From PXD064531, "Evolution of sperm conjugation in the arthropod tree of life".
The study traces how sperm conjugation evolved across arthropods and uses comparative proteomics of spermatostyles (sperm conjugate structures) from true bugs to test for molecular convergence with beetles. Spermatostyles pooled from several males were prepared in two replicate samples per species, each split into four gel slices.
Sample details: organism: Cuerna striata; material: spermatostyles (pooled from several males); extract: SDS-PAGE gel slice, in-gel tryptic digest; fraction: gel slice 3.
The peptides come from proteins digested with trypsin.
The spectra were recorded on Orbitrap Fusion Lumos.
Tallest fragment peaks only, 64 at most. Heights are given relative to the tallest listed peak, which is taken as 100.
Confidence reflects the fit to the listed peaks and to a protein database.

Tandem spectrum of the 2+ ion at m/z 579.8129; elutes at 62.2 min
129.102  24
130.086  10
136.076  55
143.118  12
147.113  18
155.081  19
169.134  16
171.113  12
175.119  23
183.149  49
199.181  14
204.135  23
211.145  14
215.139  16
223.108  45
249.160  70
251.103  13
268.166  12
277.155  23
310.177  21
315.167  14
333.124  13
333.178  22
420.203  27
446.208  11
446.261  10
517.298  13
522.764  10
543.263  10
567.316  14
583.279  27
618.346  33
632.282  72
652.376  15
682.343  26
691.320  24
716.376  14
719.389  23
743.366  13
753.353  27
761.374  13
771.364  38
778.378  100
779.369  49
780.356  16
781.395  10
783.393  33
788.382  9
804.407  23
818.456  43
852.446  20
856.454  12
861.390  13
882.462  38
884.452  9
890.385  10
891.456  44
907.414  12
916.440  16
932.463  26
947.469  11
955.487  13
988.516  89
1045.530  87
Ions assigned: 129.102 [y1-18], 130.086 [y1-17], 143.118 [a2], 147.113 [y1], 171.113 [b2], 204.135 [y2], 268.166 [b3], 315.167 [y3-18], 333.124 [int C[Carbamidomethyl]TA], 333.178 [y3], 446.208 [int IC[Carbamidomethyl]TA], 446.261 [y4], 517.298 [y5], 543.263 [int PIC[Carbamidomethyl]TA], 618.346 [y6], 778.378 [y7], 891.456 [y8], 955.487 [b9], 988.516 [y9], 1045.530 [y10]
Proposed peptide: IGPIC[Carbamidomethyl]TAIEGK, probability 99%
Formula: C50H87N13O16S
Monoisotopic mass: 1157.6114 Da
Explained intensity: 35%
Bond coverage: 10 of 10
Order taken from the database: none